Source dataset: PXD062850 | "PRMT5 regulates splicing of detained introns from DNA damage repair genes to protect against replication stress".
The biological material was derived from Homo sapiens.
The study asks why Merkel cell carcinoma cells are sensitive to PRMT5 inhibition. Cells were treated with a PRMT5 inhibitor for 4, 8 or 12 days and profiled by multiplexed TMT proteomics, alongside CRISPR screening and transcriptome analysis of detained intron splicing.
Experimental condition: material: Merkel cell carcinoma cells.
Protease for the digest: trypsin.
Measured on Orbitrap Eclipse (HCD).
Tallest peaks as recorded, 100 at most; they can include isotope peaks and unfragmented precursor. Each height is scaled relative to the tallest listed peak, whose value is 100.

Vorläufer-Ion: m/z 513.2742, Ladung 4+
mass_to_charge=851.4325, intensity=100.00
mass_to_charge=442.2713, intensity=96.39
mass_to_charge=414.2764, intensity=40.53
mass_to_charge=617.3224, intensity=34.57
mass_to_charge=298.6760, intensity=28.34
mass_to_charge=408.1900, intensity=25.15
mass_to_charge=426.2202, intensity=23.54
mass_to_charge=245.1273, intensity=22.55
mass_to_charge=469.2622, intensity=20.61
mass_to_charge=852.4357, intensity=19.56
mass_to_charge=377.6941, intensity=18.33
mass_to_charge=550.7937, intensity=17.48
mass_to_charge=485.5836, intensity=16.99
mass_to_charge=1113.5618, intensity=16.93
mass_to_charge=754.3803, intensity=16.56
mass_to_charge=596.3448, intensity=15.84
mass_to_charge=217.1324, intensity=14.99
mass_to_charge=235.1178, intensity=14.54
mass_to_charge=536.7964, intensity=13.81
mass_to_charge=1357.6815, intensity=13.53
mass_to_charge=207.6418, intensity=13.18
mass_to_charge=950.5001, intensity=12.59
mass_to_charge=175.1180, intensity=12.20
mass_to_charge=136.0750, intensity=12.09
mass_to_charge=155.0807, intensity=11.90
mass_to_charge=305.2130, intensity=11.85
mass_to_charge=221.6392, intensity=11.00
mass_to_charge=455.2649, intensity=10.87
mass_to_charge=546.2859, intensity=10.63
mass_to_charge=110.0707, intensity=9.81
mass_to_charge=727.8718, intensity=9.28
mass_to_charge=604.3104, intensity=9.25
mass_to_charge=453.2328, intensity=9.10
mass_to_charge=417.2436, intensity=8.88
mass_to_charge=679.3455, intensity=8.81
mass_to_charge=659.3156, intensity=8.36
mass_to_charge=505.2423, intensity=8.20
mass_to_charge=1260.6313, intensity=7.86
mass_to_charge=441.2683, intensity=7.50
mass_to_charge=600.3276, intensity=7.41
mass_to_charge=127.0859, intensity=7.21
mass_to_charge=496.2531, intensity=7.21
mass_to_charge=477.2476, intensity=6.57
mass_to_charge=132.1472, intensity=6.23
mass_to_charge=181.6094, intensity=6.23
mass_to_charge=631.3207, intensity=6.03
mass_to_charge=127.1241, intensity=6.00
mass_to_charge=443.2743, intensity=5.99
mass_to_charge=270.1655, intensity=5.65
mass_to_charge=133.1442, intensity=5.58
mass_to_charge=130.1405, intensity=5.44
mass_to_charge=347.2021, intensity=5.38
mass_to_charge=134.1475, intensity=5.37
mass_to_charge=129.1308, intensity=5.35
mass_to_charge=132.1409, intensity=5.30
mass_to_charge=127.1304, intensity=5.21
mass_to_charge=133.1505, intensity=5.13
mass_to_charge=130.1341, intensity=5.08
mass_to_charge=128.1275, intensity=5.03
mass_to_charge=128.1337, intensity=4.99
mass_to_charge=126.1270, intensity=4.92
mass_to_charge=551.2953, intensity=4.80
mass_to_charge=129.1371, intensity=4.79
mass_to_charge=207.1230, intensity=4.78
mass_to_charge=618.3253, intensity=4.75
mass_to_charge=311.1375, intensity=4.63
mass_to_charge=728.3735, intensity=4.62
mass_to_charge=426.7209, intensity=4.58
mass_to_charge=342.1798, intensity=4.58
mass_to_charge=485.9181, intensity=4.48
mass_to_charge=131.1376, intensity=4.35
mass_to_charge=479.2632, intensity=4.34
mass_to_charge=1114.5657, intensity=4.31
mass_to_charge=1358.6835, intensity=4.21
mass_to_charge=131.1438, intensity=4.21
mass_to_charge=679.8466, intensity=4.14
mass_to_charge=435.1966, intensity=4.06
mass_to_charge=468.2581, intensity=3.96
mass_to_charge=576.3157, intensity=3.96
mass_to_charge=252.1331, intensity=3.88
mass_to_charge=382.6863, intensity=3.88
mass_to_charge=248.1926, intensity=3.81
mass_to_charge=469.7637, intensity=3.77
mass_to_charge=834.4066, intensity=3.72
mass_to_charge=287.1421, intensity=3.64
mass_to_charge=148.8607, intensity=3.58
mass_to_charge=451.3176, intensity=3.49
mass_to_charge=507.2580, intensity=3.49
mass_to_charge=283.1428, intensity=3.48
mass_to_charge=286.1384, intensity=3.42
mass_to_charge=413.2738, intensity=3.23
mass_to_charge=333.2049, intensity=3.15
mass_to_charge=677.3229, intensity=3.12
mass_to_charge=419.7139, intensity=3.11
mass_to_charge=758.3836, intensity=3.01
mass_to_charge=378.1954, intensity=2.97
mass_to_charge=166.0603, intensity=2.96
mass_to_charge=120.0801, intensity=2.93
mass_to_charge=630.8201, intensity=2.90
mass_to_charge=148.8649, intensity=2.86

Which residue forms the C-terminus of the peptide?
Arginine, i.e. R.

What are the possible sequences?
{"[TMTpro]-HPGPPFYVPHAEIER": "99%"}

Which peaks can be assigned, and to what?
110.0707 (imm. H), 120.0801 (imm. F), 126.1270 (reporter), 127.0859 (PG-CO internal), 127.1241 (reporter), 127.1304 (reporter), 128.1275 (reporter), 128.1337 (reporter), 129.1308 (reporter), 129.1371 (reporter), 130.1341 (reporter), 130.1405 (reporter), 131.1376 (reporter), 131.1438 (reporter), 132.1409 (reporter), 132.1472 (reporter), 133.1442 (reporter), 133.1505 (reporter), 134.1475 (reporter), 136.0750 (imm. Y), 155.0807 (PG internal), 175.1180 (y1), 207.1230 (PH-CO internal), 217.1324 (PF-CO internal), 221.6392 (b1²⁺), 235.1178 (PH internal), 245.1273 (PF internal), 252.1331 (y6³⁺), 270.1655 (b2²⁺), 283.1428 (FY-CO internal), 298.6760 (b3²⁺), 305.2130 (whole tag), 311.1375 (FY internal), 342.1798 (PPF internal), 347.2021 (b4²⁺), 377.6941 (y6²⁺), 378.1954 (y6²⁺+i), 408.1900 (PFY internal), 414.2764 (a1), 417.2436 (y3), 426.2202 (y7²⁺), 426.7209 (y7²⁺+i), 435.1966 (PHAE internal), 442.2713 (b1), 443.2743 (b1+i), 453.2328 (y11³⁺), 469.2622 (b6²⁺), 469.7637 (b6²⁺+i), 485.5836 (y12³⁺), 485.9181 (y12³⁺+i), 496.2531 (PGPPF internal), 505.2423 (PPFY internal), 507.2580 (PFYV internal), 546.2859 (y4), 550.7937 (b7²⁺), 551.2953 (b7²⁺+i), 596.3448 (b3), 600.3276 (b8²⁺), 604.3104 (PPFYV internal), 617.3224 (y5), 618.3253 (y5+i), 630.8201 (y10²⁺), 659.3156 (PGPPFY internal), 677.3229 (PHAEIE internal), 679.3455 (y11²⁺), 679.8466 (y11²⁺+i), 727.8718 (y12²⁺), 728.3735 (y12²⁺+i), 754.3803 (y6), 834.4066 (y7-NH3), 851.4325 (y7), 852.4357 (y7+i), 950.5001 (y8), 1113.5618 (y9), 1114.5657 (y9+i), 1260.6313 (y10), 1357.6815 (y11), 1358.6835 (y11+i)

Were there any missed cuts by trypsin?
Missed sites: 0.

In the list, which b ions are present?
b1, b2, b3, b4, b6, b7 and b8.

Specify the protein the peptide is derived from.
Thiopurine S-methyltransferase (TPMT, P51580), residues 192 to 206.